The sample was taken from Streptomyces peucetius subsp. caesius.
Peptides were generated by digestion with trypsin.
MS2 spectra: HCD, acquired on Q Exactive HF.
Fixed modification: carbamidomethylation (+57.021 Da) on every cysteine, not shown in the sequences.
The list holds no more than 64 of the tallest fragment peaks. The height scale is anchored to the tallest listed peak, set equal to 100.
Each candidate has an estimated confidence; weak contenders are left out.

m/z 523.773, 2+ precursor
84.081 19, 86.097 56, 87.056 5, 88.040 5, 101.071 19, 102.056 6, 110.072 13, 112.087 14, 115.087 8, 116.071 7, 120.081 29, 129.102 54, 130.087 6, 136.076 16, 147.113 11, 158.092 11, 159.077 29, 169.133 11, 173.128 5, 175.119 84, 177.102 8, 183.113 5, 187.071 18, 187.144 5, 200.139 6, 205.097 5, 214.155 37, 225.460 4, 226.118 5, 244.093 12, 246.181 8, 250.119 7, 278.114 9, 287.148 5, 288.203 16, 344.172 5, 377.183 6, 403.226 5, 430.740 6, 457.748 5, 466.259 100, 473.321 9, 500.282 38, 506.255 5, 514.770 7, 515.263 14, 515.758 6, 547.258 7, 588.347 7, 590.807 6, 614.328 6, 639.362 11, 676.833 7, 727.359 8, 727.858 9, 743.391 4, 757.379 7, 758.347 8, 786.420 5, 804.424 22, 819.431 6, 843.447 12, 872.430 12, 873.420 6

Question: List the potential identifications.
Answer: DAGFRPVER
How sure: 99%

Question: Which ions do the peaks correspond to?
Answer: 175.119 y1+, 403.226 y3+, 500.282 y4+, 430.740 y7++, 466.259 y8++, 187.071 b2+, 244.093 b3+, 547.258 b5+, 872.430 b8+, 158.092 y1-NH3+, 639.362 y5-NH3+, 786.420 y6-NH3+, 843.447 y7-NH3+, 457.748 y8-NH3++, 88.040 a1+, 159.077 a2+, 514.770 p-H2O++, 515.263 p-NH3++, 177.102 int GF-CO, 205.097 int GF, 102.056 E immonium, 112.087 R-NH3 immonium, 120.081 F immonium